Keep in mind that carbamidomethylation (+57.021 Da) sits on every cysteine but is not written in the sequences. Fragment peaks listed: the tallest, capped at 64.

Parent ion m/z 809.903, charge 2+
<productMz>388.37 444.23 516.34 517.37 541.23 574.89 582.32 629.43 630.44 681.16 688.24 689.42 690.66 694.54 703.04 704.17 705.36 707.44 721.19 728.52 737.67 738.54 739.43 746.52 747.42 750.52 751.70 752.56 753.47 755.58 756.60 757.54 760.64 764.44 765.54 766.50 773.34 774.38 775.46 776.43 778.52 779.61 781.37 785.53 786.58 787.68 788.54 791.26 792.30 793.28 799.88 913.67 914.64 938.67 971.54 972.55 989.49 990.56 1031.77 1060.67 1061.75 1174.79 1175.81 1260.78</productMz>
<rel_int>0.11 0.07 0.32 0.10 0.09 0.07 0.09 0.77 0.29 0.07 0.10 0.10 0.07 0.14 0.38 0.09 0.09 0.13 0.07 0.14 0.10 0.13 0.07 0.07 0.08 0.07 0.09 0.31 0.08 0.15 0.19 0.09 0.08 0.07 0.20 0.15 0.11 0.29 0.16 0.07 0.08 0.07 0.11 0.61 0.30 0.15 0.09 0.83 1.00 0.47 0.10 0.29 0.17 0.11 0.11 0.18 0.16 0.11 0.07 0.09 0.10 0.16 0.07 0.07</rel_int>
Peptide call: GCIGEAWAKDSGLVR
Probability correct: 55%
Runners-up: FLCCSASYLKGRR picked at isotope +1 (confidence 20%)
Another sequence also explains some of the peaks.
Assigned peaks under the best match: 444.23 = y4 | 1031.77 = y9 | 516.34 = y9++ | 781.37 = y14++ | 774.38 = y7 or b7

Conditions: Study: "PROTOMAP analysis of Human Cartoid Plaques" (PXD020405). Species: Homo sapiens. 100 µg protein extract separated on 10% SDS-PAGE; each lane cut into 22 bands, in-gel trypsin digestion; label-free LC-MS/MS on LTQ or LTQ Orbitrap Velos. Sample details: material: carotid atherosclerotic plaque tissue; clinical group: carotid atherosclerosis; method: SDS-PAGE in-gel tryptic digest, label-free LC-MS/MS; fraction: gel band 12. Proteolysis: trypsin. Fragmentation = CID. Expect fragment mass errors of up to 0.5 m/z.